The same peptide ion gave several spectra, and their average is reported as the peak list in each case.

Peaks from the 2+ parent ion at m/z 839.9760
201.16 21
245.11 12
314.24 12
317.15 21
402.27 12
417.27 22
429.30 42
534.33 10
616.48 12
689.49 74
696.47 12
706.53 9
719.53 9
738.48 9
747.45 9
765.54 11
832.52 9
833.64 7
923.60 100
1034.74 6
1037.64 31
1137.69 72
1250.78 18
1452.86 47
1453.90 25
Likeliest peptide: ILSDLTLAYGQMILK
ID confidence: highly likely
Alternatives: -
Mods: none
Calculated mass: 1677.9375 Da
Order taken from the database: T6-L7, A8-Y9, G10-K15
Peak identities: b3 = 314.24, b4 = 429.30, y6 = 689.49, b7-H2O = 738.48, y8 = 923.60, y10 = 1137.69, y11 = 1250.78, y13 = 1452.86, y13 13C = 1453.90

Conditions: Organism: Zea mays. Tandem mass spectra were obtained by HCD. Fragments were measured at unit resolution, so match them within 0.5 m/z.